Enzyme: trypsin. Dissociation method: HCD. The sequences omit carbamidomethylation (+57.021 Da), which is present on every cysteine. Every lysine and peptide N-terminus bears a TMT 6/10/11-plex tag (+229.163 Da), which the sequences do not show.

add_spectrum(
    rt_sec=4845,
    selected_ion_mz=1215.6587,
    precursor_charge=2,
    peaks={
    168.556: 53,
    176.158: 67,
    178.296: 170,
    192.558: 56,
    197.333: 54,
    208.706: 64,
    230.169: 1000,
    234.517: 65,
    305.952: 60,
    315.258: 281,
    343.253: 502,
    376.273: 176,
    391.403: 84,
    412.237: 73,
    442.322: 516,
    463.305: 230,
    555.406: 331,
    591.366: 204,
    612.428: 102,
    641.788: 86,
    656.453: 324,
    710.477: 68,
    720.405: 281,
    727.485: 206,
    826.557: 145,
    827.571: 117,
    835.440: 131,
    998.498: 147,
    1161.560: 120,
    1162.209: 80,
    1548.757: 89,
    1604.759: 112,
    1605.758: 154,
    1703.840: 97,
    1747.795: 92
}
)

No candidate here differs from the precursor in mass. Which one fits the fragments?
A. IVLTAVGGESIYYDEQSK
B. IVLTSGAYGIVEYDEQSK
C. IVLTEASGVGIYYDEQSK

A, that is, IVLTAVGGESIYYDEQSK. How many b and y ions match? 15 for A, 10 for B and 11 for C.

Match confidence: almost certain
Peak annotations: 230.17 (whole tag), 442.32 (b2+), 343.25 (b1+), 555.41 (b3+), 656.45 (b4+), 315.26 (a1+), 720.41 (y4+), 463.31 (y2+), 727.49 (b5+), 591.37 (y3+), 376.27 (y1+), 1605.76 (y12+ isotope), 998.50 (y6+), 826.56 (b6+), 835.44 (y5+), 1161.56 (y7+), 1604.76 (y12+), 1703.84 (y13+)